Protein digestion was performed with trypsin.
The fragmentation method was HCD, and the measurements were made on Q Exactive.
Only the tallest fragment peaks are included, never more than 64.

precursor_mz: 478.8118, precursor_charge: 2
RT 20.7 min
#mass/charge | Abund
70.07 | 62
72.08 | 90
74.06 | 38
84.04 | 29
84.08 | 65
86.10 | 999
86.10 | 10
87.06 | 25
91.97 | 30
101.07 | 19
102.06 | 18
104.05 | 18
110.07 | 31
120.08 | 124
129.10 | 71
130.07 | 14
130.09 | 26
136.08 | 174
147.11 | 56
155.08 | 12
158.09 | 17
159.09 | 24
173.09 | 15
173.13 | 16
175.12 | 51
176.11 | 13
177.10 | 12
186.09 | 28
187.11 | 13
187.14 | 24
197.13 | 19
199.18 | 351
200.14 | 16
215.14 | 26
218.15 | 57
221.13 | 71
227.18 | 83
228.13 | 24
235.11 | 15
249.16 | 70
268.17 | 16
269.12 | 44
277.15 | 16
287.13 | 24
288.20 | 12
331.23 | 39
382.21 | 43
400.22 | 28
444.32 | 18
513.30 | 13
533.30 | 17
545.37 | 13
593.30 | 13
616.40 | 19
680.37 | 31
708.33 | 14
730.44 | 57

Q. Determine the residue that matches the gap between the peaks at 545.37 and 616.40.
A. The residue matching the gap of 71.03 is alanine (A), residue mass 71.04.

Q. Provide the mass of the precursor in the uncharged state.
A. The expression (m/z − 1.00728) × 2 evaluates to 955.609 Da.

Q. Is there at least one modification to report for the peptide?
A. No, there is none to report.

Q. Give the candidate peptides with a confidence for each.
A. LLNATLIAK
Posterior probability: 0.99
Alternative assignments: n/a

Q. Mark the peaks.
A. 147.11 (y1 +K) | 218.15 (y2 +A) | 331.23 (y3 +I) | 444.32 (y4 +L) | 545.37 (y5 +T) | 616.40 (y6 +A) | 730.44 (y7 +N) | 227.18 (b2 +LL) | 513.30 (b5 +NAT) | 129.10 (y1-H2O) | 130.09 (y1-NH3) | 200.14 (y2-H2O) | 199.18 (a2) | 155.08 (internal AT-H2O) | 158.09 (internal NA-CO) | 173.09 (internal AT) | 186.09 (internal NA) | 187.14 (internal TL-CO) | 197.13 (internal TL-H2O) | 215.14 (internal TL) | 228.13 (internal LN) | 269.12 (internal NAT-H2O) | 287.13 (internal NAT) | 400.22 (internal LNAT) | 74.06 (imm. T) | 84.08 (imm. K-NH3) | 86.10 (imm. L/I) | 87.06 (imm. N)

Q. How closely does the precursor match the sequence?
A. The theoretical m/z is 478.8106, which gives an error of +2.5 ppm.

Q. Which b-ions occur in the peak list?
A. b2 and b5.